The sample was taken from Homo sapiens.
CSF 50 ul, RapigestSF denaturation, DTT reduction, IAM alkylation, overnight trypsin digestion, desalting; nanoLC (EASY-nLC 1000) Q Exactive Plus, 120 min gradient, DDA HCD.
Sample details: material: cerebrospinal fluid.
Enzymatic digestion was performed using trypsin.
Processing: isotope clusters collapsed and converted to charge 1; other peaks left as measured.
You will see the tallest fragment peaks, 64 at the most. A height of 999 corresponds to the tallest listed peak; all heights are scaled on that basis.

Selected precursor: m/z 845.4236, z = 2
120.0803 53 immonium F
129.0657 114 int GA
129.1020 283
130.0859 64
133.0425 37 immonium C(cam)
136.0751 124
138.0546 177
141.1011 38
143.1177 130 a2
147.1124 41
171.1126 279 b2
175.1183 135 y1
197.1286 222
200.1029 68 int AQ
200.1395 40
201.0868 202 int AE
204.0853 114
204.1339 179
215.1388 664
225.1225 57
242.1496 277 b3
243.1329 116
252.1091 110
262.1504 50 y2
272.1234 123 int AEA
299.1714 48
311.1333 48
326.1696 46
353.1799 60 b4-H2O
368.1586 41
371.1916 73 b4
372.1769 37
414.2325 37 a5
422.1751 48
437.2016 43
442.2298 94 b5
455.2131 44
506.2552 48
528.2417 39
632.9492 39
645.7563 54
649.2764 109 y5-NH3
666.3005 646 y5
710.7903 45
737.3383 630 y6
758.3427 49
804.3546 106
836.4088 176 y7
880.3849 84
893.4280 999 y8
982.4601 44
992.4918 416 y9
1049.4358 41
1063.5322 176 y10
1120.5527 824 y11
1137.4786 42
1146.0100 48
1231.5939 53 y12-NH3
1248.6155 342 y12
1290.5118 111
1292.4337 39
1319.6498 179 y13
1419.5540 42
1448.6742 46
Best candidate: GLAEAQGAVGVAPFC(cam)SR, high
Molecular formula: C72H116N22O23S
Precursor error: +1.3 ppm
Share of listed intensity explained: 64%
Order not shown by the fragments: G1-L2, P13-C15